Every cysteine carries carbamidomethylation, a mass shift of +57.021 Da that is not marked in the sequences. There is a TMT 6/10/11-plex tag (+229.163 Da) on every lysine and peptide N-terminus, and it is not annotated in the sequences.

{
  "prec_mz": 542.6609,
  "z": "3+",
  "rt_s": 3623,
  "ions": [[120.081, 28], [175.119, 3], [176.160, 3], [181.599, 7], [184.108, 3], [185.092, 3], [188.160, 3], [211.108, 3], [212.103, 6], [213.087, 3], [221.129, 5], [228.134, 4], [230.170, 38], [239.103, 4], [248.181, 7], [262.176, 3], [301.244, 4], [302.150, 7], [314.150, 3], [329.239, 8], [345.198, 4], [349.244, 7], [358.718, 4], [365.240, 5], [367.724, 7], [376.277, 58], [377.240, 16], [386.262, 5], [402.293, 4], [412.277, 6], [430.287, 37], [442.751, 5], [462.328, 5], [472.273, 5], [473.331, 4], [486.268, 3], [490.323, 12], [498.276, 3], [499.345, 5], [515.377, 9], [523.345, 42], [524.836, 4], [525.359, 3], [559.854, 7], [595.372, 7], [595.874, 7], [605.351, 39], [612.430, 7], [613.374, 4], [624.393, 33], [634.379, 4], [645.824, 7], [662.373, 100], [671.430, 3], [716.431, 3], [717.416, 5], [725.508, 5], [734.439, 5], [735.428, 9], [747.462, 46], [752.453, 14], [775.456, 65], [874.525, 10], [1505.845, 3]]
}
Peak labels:
- 376.277: y1 +K
- 523.345: y2 +F
- 262.176: y2++
- 624.393: y3 +T
- 752.453: y4 +Q
- 377.240: b1 +F
- 490.323: b2 +L
- 605.351: b3 +D
- 662.373: b4 +G
- 775.456: b5 +L
- 874.525: b6 +V
- 734.439: y4-H2O
- 735.428: y4-NH3
- 367.724: y4-H2O++
- 349.244: a1
- 462.328: a2
- 634.379: a4
- 747.462: a5
- 228.134: int. VQ
- 120.081: imm(F)
- 230.170: tag ion
Putative peptide: FLDGLVQTFK
Assignment confidence: firm
Modifications: only the fixed ones | Elemental formula: C72[13C]8H126N14[15N]2O19 | Calculated monoisotopic mass: 1624.9594 Da | Precursor error: +0.9 ppm | Explained intensity: 70% | Cleavages seen: 9 of 9 | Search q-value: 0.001 | Organism: Rattus norvegicus

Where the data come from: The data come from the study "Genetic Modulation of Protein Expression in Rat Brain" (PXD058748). The sample analysed here came from Rattus norvegicus. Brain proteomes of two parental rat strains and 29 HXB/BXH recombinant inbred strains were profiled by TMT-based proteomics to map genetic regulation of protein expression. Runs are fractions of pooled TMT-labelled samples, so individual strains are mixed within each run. Digestion: trypsin. Mass spectrometer Orbitrap Fusion, fragmentation HCD.